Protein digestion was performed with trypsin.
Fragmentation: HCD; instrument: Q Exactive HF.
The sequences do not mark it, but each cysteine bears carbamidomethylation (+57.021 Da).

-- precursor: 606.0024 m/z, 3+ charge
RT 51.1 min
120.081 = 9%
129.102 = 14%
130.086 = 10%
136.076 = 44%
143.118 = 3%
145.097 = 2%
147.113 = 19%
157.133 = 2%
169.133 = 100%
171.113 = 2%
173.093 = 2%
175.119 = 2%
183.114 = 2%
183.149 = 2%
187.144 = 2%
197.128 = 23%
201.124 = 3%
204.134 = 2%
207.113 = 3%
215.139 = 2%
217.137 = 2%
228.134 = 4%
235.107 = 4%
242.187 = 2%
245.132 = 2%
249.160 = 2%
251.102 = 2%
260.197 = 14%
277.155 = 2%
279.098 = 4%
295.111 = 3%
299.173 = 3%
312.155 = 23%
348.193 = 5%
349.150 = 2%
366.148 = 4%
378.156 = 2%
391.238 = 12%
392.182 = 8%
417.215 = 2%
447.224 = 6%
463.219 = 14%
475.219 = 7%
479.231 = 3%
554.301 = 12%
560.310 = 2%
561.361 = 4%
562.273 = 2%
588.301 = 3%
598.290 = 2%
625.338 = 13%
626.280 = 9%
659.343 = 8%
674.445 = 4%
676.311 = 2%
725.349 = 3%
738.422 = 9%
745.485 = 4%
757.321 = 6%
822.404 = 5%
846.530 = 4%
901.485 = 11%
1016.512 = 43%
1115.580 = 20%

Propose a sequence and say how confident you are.
INAYMTLYTALTTVIK
Probability correct: 99%

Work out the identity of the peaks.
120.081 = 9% [?]
129.102 = 14% [y1-H2O]
130.086 = 10% [y1-NH3]
136.076 = 44% [imm(Y)]
143.118 = 3% [?]
145.097 = 2% [?]
147.113 = 19% [y1]
157.133 = 2% [?]
169.133 = 100% [?]
171.113 = 2% [?]
173.093 = 2% [?]
175.119 = 2% [?]
183.114 = 2% [?]
183.149 = 2% [?]
187.144 = 2% [?]
197.128 = 23% [?]
201.124 = 3% [?]
204.134 = 2% [?]
207.113 = 3% [?]
215.139 = 2% [?]
217.137 = 2% [?]
228.134 = 4% [b2]
235.107 = 4% [?]
242.187 = 2% [y2-H2O]
245.132 = 2% [?]
249.160 = 2% [?]
251.102 = 2% [?]
260.197 = 14% [y2]
277.155 = 2% [?]
279.098 = 4% [?]
295.111 = 3% [?]
299.173 = 3% [b3]
312.155 = 23% [?]
348.193 = 5% [?]
349.150 = 2% [int(NAY)]
366.148 = 4% [int(AYM)]
378.156 = 2% [?]
391.238 = 12% [?]
392.182 = 8% [?]
417.215 = 2% [?]
447.224 = 6% [?]
463.219 = 14% [?]
475.219 = 7% [?]
479.231 = 3% [?]
554.301 = 12% [?]
560.310 = 2% [?]
561.361 = 4% [y5]
562.273 = 2% [?]
588.301 = 3% [?]
598.290 = 2% [?]
625.338 = 13% [?]
626.280 = 9% [?]
659.343 = 8% [?]
674.445 = 4% [y6]
676.311 = 2% [b6-H2O]
725.349 = 3% [?]
738.422 = 9% [?]
745.485 = 4% [y7]
757.321 = 6% [?]
822.404 = 5% [?]
846.530 = 4% [y8]
901.485 = 11% [?]
1016.512 = 43% [?]
1115.580 = 20% [?]